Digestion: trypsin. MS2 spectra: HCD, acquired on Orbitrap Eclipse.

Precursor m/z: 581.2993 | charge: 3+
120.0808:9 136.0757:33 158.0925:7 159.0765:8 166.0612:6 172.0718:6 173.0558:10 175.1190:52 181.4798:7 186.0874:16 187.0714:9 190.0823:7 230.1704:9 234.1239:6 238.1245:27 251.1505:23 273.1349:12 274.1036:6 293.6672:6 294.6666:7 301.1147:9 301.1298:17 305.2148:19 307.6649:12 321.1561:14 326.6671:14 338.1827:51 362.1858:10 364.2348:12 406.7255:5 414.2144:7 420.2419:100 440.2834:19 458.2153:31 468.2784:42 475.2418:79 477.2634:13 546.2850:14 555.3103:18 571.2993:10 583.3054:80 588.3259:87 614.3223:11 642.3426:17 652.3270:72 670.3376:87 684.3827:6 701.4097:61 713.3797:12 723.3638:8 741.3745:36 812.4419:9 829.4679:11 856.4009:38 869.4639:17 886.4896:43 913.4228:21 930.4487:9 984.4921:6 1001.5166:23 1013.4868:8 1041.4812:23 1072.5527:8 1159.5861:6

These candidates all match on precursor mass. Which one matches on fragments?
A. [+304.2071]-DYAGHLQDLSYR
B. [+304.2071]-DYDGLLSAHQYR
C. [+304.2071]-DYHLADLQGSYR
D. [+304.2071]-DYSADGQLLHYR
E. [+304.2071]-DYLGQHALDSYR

Candidate D: [+304.2071]-DYSADGQLLHYR.

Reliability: confident, 99%
Peak annotations: immonium Y = 136.0757; y1-NH3 = 158.0925; int(SA) = 159.0765; int(DG) = 173.0558; y1 = 175.1190; int(GQ) = 186.0874; int(AD) = 187.0714; y3++ = 238.1245; int(LH) = 251.1505; int(HY-CO) = 273.1349; int(SAD) = 274.1036; y4++ = 294.6666; int(DGQ) = 301.1147; int(HY) = 301.1298; whole tag = 305.2148; y2-NH3 = 321.1561; y2 = 338.1827; int(LLH) = 364.2348; y6-NH3++ = 406.7255; int(LHY) = 414.2144; b1 = 420.2419; y3-NH3 = 458.2153; y3 = 475.2418; a2 = 555.3103; y4-NH3 = 571.2993; b2 = 583.3054; y4 = 588.3259; a3 = 642.3426; b3-H2O = 652.3270; b3 = 670.3376; y5-NH3 = 684.3827; y5 = 701.4097; a4 = 713.3797; b4-H2O = 723.3638; b4 = 741.3745; y6-NH3 = 812.4419; y6 = 829.4679; b5 = 856.4009; y7-NH3 = 869.4639; y7 = 886.4896; b6 = 913.4228; y8-NH3 = 984.4921; y8 = 1001.5166; a7 = 1013.4868; b7 = 1041.4812; y9 = 1072.5527; y10 = 1159.5861